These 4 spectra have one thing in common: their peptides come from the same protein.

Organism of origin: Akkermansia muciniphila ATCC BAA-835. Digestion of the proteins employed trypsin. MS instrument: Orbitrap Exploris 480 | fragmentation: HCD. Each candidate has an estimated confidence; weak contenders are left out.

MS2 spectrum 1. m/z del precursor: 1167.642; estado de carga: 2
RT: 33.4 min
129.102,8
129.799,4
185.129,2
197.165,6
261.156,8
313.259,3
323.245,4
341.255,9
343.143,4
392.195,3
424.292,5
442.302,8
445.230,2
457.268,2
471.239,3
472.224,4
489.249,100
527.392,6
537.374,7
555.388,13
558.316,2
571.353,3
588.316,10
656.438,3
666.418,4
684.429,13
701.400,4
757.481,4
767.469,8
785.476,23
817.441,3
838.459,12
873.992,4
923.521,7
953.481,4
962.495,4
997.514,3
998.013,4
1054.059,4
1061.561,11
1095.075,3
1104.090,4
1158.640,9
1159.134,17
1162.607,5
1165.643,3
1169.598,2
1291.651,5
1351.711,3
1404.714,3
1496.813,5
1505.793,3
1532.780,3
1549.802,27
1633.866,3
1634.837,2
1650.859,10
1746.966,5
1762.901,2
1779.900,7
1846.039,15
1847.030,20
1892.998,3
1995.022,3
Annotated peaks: y2 (261.156), y3 (392.195), y4 (489.249), y5 (588.316), y6 (701.400), y7 (838.459), y8 (953.481), y10 (1165.643), y12 (1351.711), y14 (1549.802), y15 (1650.859), y16 (1779.900), y17 (1892.998), y18(2+) (997.514), y19(2+) (1054.059), b3 (341.255), b4 (442.302), b5 (555.388), b6 (684.429), b7 (785.476), b14 (1496.813), b15 (1633.866), b15(2+) (817.441), b16 (1746.966), b16(2+) (873.992), b17 (1846.039), b17(2+) (923.521), y1-H2O (129.102), y4-H2O (471.239), y4-NH3 (472.224), y14-NH3 (1532.780), y20-NH3(2+) (1095.075), b3-H2O (323.245), b4-H2O (424.292), b5-H2O (537.374), b6-H2O (666.418), b7-H2O (767.469), a3 (313.259), a5 (527.392), a6 (656.438), a7 (757.481), precursor-H2O(2+) (1158.640), precursor-NH3(2+) (1159.134), int PMN (343.143), int TIET (445.230), int ITIE (457.268), y18(2+) iso1 (998.013), b17 iso1 (1847.030)
Proposed peptide: KVITIETPTGELVDHLVPMNK [firm, 99%]

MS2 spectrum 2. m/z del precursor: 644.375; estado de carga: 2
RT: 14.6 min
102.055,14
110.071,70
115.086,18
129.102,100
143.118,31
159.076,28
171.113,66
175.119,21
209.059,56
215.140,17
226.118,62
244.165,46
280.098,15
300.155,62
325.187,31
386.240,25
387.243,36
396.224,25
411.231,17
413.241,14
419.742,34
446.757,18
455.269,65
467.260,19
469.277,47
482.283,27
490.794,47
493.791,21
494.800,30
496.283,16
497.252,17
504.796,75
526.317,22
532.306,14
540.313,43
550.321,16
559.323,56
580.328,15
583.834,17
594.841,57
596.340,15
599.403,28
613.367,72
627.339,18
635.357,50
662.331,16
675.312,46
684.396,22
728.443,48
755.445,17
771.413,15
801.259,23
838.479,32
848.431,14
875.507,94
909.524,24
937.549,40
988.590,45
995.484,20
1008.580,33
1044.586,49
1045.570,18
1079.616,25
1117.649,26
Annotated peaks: y2 (244.165), y5 (599.403), y6 (728.443), y7 (875.507), y8 (988.590), y8(2+) (494.800), y9 (1117.649), y9(2+) (559.323), y10(2+) (594.841), b2 (171.113), b3 (300.155), b4 (413.241), b9 (1044.586), y1-H2O (129.102), y9-H2O(2+) (550.321), a2 (143.118), imm(E) (102.055)
Proposed peptide: VAELFEARKPK [firm, 99%]
Likely co-fragmented peptide: KNKELPQVAASC (2+), giving y2 (209.059), y3 (280.098), b5 (613.367), y7 (675.312), b7 (838.479), b8 (937.549), b9 (1008.580), b10 (1079.616)

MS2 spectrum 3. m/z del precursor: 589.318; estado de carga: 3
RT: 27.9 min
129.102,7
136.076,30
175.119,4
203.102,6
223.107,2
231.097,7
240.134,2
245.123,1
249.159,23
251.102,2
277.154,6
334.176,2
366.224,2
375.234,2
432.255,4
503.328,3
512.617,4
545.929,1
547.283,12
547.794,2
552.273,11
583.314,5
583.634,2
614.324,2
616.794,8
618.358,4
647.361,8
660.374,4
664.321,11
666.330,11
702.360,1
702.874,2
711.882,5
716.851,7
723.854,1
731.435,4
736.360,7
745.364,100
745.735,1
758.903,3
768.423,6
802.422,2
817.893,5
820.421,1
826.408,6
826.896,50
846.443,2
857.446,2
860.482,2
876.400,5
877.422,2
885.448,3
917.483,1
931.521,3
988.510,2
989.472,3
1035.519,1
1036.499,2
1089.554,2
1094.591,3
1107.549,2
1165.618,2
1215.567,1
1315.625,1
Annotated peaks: y1 (175.119), y3 (375.234), y4 (503.328), y5 (618.358), y6 (731.435), y6(2+) (366.224), y7 (860.482), y8 (931.521), y9 (1094.591), y9(2+) (547.794), y10 (1165.618), y10(2+) (583.314), y11(2+) (647.361), y12(2+) (711.882), y13(2+) (768.423), y13(3+) (512.617), b2 (231.097), y12-H2O(2+) (702.874), a2 (203.102), precursor-NH3(3+) (583.634), imm(Y) (136.076)
Proposed peptide: TEIEKAYAELDKVTR [firm, 99%]

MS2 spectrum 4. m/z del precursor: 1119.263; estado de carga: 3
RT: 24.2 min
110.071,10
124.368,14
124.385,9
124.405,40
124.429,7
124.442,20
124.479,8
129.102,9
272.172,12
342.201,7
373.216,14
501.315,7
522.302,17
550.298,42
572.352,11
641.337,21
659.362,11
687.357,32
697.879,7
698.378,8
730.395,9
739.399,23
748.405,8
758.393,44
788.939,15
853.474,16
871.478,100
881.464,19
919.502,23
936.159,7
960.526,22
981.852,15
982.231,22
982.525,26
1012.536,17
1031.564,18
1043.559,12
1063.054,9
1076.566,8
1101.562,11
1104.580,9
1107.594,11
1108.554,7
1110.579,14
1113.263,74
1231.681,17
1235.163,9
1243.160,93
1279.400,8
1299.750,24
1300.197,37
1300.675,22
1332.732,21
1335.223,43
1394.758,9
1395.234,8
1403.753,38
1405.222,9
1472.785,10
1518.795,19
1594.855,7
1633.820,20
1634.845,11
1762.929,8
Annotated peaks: y2 (272.172), y3 (373.216), y4 (501.315), y5 (572.352), y9 (960.526), y10 (1031.564), y12 (1231.681), y13 (1332.732), y15 (1518.795), y16 (1633.820), y17(2+) (881.464), y25(2+) (1243.160), y27(2+) (1335.223), y28(2+) (1403.753), b3 (342.201), b5 (550.298), b6 (687.357), b7 (758.393), b8 (871.478), b13(2+) (641.337), b14 (1394.758), b14(2+) (697.879), b15(2+) (748.405), b16 (1594.855), b18(2+) (919.502), b20(2+) (1012.536), b21(2+) (1063.054), y11-NH3 (1101.562), y28-NH3(2+) (1395.234), b8-H2O (853.474), b15-H2O(2+) (739.399), b16-H2O(2+) (788.939), b22-H2O(2+) (1110.579), a5 (522.302), a6 (659.362), a7 (730.395), precursor-H2O(3+) (1113.263), imm(H) (110.071), b14(2+) iso1 (698.378)
Proposed peptide: EVLAHHAIPAGANLTVKDGETISAGTMVAKTPR [firm, 99%]

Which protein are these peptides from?
DNA-directed RNA polymerase subunit beta' (rpoC, B2UQY1).

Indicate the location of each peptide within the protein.
TEIEKAYAELDKVTR (663-677), EVLAHHAIPAGANLTVKDGETISAGTMVAKTPR (1084-1116), VAELFEARKPK (1131-1141), KVITIETPTGELVDHLVPMNK (1165-1185).

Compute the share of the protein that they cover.
80 of the 1398 residues, or 6%.